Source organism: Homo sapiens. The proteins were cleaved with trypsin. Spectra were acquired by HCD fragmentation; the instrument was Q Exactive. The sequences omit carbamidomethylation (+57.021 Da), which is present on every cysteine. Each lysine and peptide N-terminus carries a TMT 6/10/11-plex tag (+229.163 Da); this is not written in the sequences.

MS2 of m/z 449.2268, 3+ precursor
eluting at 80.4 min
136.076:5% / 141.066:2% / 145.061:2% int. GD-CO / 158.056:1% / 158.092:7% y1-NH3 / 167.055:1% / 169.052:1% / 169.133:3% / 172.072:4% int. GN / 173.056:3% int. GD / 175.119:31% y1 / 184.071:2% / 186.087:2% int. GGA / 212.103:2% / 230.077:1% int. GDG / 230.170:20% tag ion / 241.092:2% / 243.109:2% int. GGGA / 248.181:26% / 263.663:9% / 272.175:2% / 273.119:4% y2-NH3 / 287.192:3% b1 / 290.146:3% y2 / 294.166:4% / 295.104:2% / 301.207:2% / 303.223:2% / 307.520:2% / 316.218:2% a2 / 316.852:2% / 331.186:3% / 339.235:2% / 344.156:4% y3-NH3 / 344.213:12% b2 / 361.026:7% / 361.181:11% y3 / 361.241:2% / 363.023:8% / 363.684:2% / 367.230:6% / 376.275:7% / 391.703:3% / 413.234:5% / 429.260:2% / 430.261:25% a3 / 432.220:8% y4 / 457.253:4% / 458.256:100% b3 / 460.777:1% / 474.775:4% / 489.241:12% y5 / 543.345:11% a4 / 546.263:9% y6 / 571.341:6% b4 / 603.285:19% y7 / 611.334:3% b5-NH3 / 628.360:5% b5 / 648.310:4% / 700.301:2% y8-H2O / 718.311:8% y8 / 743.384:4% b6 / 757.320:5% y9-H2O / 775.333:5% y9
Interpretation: GGNIGDGGGAADR [0.99]
PTMs: only the fixed ones | Elemental formula: C50[13C]4H89N18[15N]O21 | Monoisotopic mass: 1344.6585 Da | Error: +0.1 ppm | Order not fixed by the main ion series: none